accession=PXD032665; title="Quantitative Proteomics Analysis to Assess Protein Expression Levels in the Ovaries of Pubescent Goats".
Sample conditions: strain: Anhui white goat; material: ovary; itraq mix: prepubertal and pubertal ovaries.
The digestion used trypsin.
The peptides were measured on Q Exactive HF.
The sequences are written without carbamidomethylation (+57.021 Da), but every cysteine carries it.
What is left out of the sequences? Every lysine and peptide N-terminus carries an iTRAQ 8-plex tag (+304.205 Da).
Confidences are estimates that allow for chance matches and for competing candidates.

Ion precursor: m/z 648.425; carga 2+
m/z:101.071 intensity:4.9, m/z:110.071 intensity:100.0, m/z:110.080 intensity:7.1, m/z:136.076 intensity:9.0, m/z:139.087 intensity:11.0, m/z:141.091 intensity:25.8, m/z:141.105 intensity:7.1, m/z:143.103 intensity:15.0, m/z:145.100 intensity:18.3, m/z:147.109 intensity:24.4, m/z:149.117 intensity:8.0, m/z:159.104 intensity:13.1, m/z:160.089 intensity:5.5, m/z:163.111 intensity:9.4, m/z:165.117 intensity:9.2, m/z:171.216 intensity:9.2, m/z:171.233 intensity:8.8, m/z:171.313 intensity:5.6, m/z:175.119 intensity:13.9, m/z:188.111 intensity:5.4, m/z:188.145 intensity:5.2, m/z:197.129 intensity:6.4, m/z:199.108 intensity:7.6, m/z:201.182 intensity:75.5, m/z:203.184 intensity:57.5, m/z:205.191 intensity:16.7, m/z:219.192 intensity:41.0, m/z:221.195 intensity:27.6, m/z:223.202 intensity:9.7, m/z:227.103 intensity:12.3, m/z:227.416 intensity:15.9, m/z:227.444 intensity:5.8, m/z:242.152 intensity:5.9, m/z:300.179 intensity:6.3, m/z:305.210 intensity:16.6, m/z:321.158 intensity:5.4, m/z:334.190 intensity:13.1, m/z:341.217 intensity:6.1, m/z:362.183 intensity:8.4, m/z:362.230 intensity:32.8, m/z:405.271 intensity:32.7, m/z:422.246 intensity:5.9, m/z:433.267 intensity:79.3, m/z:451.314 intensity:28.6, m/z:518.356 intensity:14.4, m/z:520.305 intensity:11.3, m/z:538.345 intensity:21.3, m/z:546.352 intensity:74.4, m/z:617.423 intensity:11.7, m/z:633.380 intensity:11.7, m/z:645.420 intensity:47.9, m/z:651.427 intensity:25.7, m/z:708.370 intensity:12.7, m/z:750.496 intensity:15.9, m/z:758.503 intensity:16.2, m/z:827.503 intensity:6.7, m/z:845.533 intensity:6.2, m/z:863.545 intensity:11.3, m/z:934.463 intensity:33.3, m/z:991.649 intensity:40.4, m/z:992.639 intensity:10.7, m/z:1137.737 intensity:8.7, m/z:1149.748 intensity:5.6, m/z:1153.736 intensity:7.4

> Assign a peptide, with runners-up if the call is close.
#1 GAIVLSK, 0.98

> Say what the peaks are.
305.210 is intact tag, 362.230 is b1, 405.271 is a2, 433.267 is b2, 451.314 is y1, 518.356 is a3, 538.345 is y2, 546.352 is b3, 617.423 is a4, 645.420 is b4, 651.427 is y3, 750.496 is y4, 758.503 is b5, 845.533 is b6